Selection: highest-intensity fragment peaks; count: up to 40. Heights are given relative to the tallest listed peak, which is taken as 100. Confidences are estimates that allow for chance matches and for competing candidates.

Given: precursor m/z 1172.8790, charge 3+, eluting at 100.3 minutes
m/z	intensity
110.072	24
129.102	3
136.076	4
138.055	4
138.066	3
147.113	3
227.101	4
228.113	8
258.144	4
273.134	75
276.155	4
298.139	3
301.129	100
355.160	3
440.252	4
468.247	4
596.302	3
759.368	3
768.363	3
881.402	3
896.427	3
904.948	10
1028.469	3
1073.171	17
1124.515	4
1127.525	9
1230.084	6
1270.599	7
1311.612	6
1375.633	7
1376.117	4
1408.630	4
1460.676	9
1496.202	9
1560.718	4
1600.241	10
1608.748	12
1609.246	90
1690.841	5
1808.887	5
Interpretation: HYPEAGIQYSSTTTGDGRPLDIEFSGSC[Propionamide]SLEK (confidence 35%)
Neutral mass: 3515.615 Da
Fragment annotation:
110.072 → Imm-H
129.102 → y1-18
136.076 → Imm-Y
147.113 → y1
227.101 → int. PE
258.144 → y2-18
273.134 → a2
276.155 → y2
298.139 → int. PEA
301.129 → b2
355.160 → int. PEAG
468.247 → int. PEAGI
596.302 → int. PEAGIQ
768.363 → b7
881.402 → y8
896.427 → b8
904.948 → y16^2
1028.469 → y9
1270.599 → y11
1600.241 → y30-17^2
1608.748 → y30^2
1808.887 → y16

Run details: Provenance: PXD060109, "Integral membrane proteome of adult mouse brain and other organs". The sample was taken from Mus musculus. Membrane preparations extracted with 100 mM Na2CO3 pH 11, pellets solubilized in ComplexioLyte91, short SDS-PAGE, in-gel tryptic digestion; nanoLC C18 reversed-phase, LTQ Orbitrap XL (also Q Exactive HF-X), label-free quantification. The digestion used trypsin.